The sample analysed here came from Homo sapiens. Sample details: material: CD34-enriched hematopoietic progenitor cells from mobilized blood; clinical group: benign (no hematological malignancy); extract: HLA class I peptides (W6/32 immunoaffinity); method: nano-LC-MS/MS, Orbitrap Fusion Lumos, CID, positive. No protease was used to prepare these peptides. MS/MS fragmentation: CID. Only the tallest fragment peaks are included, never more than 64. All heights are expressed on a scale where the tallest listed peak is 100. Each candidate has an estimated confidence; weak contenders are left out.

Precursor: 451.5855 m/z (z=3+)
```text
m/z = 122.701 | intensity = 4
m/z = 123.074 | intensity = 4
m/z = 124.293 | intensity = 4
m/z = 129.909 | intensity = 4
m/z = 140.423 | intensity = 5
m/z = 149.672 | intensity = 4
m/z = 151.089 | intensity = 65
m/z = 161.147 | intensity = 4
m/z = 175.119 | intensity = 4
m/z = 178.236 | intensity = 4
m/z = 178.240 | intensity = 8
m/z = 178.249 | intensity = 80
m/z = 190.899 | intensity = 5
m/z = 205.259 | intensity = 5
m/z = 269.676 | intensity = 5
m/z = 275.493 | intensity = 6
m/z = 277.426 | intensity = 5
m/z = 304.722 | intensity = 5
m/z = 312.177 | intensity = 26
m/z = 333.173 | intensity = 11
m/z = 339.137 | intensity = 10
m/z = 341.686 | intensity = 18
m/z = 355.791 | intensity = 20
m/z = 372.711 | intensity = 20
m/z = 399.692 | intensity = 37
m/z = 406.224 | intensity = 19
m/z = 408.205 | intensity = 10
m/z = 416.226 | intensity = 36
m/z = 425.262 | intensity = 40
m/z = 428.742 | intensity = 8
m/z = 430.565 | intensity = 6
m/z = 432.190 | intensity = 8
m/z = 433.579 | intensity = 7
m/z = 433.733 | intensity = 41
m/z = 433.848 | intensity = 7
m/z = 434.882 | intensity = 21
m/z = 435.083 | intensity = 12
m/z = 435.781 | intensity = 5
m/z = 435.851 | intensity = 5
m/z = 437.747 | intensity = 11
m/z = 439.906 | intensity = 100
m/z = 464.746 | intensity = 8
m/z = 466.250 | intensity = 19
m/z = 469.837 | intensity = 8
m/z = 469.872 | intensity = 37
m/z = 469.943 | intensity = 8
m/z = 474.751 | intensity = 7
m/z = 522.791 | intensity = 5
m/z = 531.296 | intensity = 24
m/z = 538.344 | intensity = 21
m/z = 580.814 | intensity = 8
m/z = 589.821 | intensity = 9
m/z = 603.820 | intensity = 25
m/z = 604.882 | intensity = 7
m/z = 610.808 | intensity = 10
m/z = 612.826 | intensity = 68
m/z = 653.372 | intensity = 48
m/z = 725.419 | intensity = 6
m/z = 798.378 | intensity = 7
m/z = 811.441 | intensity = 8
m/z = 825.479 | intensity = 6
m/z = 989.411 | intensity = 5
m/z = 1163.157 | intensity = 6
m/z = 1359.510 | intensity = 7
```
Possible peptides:
- KYIHSADIIHR, probability 99%
PTMs: none | Chemical formula: C61H97N19O16 | Theoretical neutral mass: 1351.7361 Da | Precursor mass error: -1.0 ppm | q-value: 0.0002 | Source protein: Mitogen-activated protein kinase 14 (MAPK14, Q16539) | Protein positions: 139-149 | Residues whose order the peaks leave open: S5-A6
Annotation: 175.119 y1 +R | 312.177 y2 +H | 425.262 y3 +I | 538.344 y4 +I | 269.676 y4++ | 653.372 y5 +D | 811.441 y7 +SA | 406.224 y7++ | 474.751 y8++ +H | 531.296 y9++ +I | 612.826 y10++ +Y | 408.205 b7++ | 464.746 b8++ +I | 589.821 b10++ +IH | 603.820 y10-H2O++ | 341.686 b6-H2O++ | 798.378 b7-NH3 | 399.692 b7-NH3++ | 580.814 b10-H2O++